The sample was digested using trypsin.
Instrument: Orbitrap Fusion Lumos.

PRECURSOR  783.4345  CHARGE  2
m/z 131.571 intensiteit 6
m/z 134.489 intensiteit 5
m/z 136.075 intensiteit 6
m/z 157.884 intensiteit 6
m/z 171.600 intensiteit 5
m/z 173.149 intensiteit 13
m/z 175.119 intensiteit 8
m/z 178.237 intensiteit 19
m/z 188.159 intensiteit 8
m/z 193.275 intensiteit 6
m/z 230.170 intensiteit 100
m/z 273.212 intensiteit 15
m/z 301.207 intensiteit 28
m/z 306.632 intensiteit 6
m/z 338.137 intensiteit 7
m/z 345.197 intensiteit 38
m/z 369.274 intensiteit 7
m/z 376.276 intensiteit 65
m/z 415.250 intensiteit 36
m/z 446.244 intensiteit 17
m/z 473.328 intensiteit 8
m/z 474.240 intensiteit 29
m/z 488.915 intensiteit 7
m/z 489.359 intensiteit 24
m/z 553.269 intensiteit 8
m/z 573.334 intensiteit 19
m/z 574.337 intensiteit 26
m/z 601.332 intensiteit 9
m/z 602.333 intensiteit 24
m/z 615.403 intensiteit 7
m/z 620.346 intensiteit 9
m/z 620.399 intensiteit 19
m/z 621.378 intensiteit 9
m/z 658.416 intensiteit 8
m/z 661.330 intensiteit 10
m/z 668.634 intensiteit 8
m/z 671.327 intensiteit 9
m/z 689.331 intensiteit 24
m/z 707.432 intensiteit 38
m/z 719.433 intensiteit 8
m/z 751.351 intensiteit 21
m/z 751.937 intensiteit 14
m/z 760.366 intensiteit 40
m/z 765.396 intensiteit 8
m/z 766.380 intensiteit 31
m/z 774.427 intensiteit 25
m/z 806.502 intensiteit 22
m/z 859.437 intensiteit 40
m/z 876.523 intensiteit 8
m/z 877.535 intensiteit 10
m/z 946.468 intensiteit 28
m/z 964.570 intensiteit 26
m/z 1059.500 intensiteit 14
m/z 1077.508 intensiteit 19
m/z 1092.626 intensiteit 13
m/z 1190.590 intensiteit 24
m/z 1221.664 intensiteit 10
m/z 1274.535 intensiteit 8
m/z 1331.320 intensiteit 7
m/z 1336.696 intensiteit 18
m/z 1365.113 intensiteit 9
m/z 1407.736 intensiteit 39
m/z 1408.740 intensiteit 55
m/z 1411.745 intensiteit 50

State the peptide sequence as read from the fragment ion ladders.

The neutral mass calculated from the precursor m/z 783.4345 and charge 2+ is 1564.854 Da.

Start at 19.018 (water plus a proton) and follow the y series from the C-terminus:
y1 376.276: +357.258 = K(+229.16)
y2 489.359: +113.083 = L/I
y3 620.399: +131.040 = M
y4 707.432: +87.033 = S
y5 806.502: +99.070 = V
y6 877.535: +71.033 = A
y7 964.570: +87.035 = S
y8 1092.626: +128.056 = Q
y9 1221.664: +129.038 = E
Last y ion to MH+: 344.20 = D with the terminal +229.16

b ions in order from the N-terminus, measured from a proton (1.007):
b1 345.197: +344.190 = D with the terminal +229.16
b2 474.240: +129.043 = E
b4 689.331: +215.091 = a gap (could be N + T, or Q + S, in either order)
b5 760.366: +71.035 = A
b6 859.437: +99.071 = V
b7 946.468: +87.031 = S
b8 1077.508: +131.040 = M
b9 1190.590: +113.082 = L/I
From the final b ion to the full peptide (MH+, water subtracted): 357.26 = K(+229.16)

It matches [+229.1629]-DEQSAVSMLK[+229.1629], which is 1564.854 Da by calculation. Caveat: nothing in these steps tells L from I.

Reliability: almost certain
Explained peaks: 376.28 (y(1) +K[+229.1629]), 489.36 (y(2) +L), 620.40 (y(3) +M), 707.43 (y(4) +S), 806.50 (y(5) +V), 877.54 (y(6) +A), 964.57 (y(7) +S), 1092.63 (y(8) +Q), 1221.66 (y(9) +E), 345.20 (b(1) +[+229.1629]-D), 474.24 (b(2) +E), 689.33 (b(4) +QS), 760.37 (b(5) +A), 859.44 (b(6) +V), 946.47 (b(7) +S), 1077.51 (b(8) +M), 1190.59 (b(9) +L), 602.33 (y(9)-H2O++), 1059.50 (b(8)-H2O), 446.24 (a(2)), 661.33 (a(4)), 774.43 (precursor-H2O++), 230.17 (intact tag)